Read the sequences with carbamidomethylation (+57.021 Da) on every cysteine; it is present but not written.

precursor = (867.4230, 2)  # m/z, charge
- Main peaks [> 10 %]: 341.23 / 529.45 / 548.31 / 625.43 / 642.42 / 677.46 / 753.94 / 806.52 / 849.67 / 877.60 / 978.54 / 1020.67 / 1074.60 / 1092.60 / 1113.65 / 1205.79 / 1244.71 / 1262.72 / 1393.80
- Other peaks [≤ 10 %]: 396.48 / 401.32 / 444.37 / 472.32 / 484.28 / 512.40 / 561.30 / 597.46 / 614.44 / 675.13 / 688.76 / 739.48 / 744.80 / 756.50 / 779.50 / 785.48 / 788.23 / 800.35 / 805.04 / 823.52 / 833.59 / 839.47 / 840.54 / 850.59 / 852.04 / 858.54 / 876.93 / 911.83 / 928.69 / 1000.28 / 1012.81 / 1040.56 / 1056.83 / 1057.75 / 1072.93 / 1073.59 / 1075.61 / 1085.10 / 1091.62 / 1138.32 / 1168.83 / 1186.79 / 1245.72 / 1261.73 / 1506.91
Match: LNIMGINTAEEFSER[+10.0083] [confident]
Calculated mass: 1732.8330 Da | Intensity explained: 60% | Backbone bonds with an ion: 11 of 14 | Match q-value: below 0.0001 | Protein match: HPr kinase/phosphorylase (hprK, A6QF68) | Location: 282-296 | Precursor neutral mass: 1732.831 Da
Fragment ions:
| m/z | ion |
|---|---|
| 401.32 | y3 |
| 548.31 | y4 |
| 677.46 | y5 |
| 806.52 | y6 |
| 877.60 | y7 |
| 978.54 | y8 |
| 1092.60 | y9 |
| 1205.79 | y10 |
| 1262.72 | y11 |
| 1393.80 | y12 |
| 1506.91 | y13 |
| 753.94 | y13++ |
| 341.23 | b3 |
| 472.32 | b4 |
| 529.45 | b5 |
| 642.42 | b6 |
| 756.50 | b7 |
| 928.69 | b9 |
| 1186.79 | b11 |
| 1074.60 | y9-H2O |
| 1244.71 | y11-H2O |
| 512.40 | b5-NH3 |
| 625.43 | b6-NH3 |
| 739.48 | b7-NH3 |
| 840.54 | b8-NH3 |
| 1040.56 | b10-NH3 |
| 1168.83 | b11-H2O |
| 444.37 | a4 |
| 614.44 | a6 |
| 858.54 | p-H2O++ |

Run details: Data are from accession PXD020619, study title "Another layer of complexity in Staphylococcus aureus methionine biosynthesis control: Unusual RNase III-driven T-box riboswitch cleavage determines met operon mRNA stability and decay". Taxon: Staphylococcus aureus subsp. aureus str. Newman. Digest: trypsin. The data were collected using CID fragmentation. Fragment tolerance: 0.5 m/z.